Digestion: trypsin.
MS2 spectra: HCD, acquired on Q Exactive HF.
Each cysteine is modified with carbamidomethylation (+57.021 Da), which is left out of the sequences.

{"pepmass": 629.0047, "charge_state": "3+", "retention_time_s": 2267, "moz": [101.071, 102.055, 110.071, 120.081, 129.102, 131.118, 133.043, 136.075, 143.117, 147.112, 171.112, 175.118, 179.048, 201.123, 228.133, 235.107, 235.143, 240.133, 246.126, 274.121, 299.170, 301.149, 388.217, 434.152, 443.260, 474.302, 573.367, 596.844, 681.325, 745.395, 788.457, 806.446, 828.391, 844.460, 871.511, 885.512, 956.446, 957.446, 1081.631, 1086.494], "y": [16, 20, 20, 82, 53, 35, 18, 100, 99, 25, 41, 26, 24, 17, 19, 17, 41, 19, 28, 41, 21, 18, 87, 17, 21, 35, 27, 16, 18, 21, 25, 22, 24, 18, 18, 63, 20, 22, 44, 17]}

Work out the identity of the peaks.
101.07 [imm Q] | 102.06 [imm E] | 133.04 [imm C(cam)] | 175.12 [y1] | 246.13 [a2] | 274.12 [b2] | 434.15 [b3] | 443.26 [y8^2] | 474.30 [y4] | 573.37 [y5] | 788.46 [y7] | 806.45 [y14^2] | 885.51 [y8] | 1081.63 [y10]

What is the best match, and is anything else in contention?
LCCLEKPVPSQVIVSR 0.99